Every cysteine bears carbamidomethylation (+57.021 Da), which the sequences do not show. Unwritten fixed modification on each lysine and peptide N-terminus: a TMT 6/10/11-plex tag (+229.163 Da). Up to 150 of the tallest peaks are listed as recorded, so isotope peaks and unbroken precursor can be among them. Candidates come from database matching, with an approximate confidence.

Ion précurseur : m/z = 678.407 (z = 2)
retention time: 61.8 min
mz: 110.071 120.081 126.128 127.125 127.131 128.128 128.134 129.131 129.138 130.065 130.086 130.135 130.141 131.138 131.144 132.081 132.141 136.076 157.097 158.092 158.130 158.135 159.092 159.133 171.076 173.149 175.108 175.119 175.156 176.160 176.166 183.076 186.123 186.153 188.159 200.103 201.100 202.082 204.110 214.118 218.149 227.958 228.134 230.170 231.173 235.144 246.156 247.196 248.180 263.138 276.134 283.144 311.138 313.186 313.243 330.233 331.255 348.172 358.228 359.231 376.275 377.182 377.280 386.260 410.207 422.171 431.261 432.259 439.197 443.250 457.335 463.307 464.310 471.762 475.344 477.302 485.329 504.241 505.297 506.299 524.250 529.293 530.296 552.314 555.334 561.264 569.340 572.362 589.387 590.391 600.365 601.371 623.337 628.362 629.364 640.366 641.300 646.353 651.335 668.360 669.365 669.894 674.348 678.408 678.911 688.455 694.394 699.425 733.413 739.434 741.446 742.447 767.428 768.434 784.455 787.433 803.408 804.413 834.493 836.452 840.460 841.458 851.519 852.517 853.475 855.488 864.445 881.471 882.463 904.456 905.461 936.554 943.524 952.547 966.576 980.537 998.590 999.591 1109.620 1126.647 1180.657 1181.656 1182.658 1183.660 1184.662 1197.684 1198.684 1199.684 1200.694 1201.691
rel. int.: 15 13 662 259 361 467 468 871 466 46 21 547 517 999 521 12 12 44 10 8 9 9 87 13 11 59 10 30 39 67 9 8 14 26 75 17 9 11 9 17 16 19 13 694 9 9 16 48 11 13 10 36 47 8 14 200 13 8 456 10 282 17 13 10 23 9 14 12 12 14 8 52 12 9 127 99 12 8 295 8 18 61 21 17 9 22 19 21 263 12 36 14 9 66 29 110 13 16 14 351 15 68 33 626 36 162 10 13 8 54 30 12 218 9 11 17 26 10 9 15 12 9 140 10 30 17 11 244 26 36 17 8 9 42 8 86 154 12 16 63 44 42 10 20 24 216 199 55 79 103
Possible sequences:
1. QFYVNVK - almost certain
Modifications: only the fixed ones | Formula: C59[13C]8H104N12[15N]2O15 | Calculated monoisotopic mass: 1354.8015 Da | Explained intensity: 82% | Bonds covered: 6 of 6 | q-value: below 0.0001 | Measured neutral mass: 1354.799 Da
Marked peaks:
y1 +K 376.275
y2 +V 475.344
y3 +N 589.387
y4 +V 688.455
y5 +Y 851.519
y6 +F 998.590
b1 +Q 358.228
b2 +F 505.297
b3 +Y 668.360
b4 +V 767.428
b5 +N 881.471
b6 +V 980.537
y2-H2O 457.335
y3-NH3 572.362
y5-NH3 834.493
b3-NH3 651.335
b5-NH3 864.445
a1 330.233
a2 477.302
a3 640.366
a4 739.434
a5 853.475
a6 952.547
prec-NH3++ 669.894
prec++ 678.408
VN-CO internal 186.123
VN internal 214.118
YV-CO internal 235.144
YV internal 263.138
FY-CO internal 283.144
FY internal 311.138
VNV internal 313.186
YVN internal 377.182
FYV internal 410.207
FYVN internal 524.250
imm F 120.081
imm Y 136.076
whole tag 230.170
tag reporter 126.128
tag reporter 127.125
tag reporter 127.131
tag reporter 128.128
tag reporter 128.134
tag reporter 129.131
tag reporter 129.138
tag reporter 130.135
tag reporter 130.141
tag reporter 131.138
tag reporter 131.144
tag reporter M+1 132.141
whole tag M+1 231.173
b1 M+1 359.231
y1 M+1 377.280
b2 M+1 506.299
y3 M+1 590.391
b3 M+1 669.365
prec++ M+1 678.911
b4 M+1 768.434
y5 M+1 852.517
y6 M+1 999.591

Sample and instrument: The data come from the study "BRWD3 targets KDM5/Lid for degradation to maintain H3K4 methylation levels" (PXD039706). Organism(s): Drosophila melanogaster. Digestion: trypsin. Fragmentation was carried out by HCD, with Orbitrap Fusion as the instrument.